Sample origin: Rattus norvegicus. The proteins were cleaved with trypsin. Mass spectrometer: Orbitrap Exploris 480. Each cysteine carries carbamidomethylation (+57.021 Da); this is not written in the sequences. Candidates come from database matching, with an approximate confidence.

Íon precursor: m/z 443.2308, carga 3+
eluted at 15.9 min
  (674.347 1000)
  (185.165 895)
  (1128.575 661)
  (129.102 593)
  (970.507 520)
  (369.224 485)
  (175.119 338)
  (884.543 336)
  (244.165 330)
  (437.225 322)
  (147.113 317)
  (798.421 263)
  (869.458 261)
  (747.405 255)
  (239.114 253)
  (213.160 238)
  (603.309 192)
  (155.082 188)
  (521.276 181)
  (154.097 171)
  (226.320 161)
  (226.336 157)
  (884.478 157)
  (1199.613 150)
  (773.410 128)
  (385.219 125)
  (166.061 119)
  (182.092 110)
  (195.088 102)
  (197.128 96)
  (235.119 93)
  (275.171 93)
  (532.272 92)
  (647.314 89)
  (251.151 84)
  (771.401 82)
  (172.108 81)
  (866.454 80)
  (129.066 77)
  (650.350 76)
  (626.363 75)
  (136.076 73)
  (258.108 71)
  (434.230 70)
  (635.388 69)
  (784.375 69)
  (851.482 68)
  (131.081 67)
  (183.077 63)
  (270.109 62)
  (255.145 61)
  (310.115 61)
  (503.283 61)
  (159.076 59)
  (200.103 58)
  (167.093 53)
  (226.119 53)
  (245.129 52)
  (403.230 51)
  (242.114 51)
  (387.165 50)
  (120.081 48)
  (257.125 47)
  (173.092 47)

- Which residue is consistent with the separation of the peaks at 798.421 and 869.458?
  Between the peaks lies a gap of 71.037, matching alanine (A), for which the residue mass is 71.037.

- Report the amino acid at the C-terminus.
  Arginine, written R.

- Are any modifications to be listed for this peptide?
  Negative.

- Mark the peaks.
  175.119 y1 +R | 798.421 y7 | 869.458 y8 +A | 970.507 y9 +T | 521.276 y10^2 +A | 1128.575 y11 +S | 1199.613 y12 +A | 200.103 b2 +QA | 255.145 y2-NH3 | 182.092 b2-H2O | 183.077 b2-NH3 | 270.109 b3-NH3 | 172.108 a2 | 437.225 parent-H2O^3 | 226.119 APG internal

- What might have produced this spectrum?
    QASATAPGRESPR (0.90)

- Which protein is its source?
  Protein bassoon (Bsn, O88778), residues 95 to 107.

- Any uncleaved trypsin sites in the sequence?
  Number missed: 1, directly after R9.